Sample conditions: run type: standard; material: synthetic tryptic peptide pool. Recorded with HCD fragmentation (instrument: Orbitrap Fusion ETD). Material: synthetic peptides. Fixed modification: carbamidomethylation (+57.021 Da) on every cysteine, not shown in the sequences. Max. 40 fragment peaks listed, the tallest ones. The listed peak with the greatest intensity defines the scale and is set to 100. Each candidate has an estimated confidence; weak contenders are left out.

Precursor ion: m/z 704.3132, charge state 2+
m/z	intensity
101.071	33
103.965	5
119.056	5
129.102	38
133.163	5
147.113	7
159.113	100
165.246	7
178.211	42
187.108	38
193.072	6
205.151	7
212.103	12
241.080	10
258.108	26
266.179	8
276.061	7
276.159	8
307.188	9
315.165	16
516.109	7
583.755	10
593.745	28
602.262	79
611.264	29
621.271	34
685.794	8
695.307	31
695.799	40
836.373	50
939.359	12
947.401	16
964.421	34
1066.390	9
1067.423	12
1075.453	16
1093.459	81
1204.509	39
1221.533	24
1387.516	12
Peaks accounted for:
a2 159.11
y9 1093.46
y10-18^2+ 602.26
y7 836.37
parent-17^2+ 695.80
y10-17 1204.51
b2 187.11
y1-18 129.10
y8 964.42
y5 621.27
imm Q 101.07
parent-18^2+ 695.31
y10^2+ 611.26
internal QE 258.11
y10 1221.53
b3 315.17
y9-18 1075.45
y8-17 947.40
y2 276.16
y1 147.11
Putative peptide: SVQEQNTTDEEK
Confidence: near certain, 99%
Also possible: none
Calculated monoisotopic mass: 1406.6161 Da; Error: -3.0 ppm; Matched intensity: 77%; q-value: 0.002; Cleavage: one end was not made by the enzyme; Order not shown by the fragments: S1-V2, N6-T7, T8-E10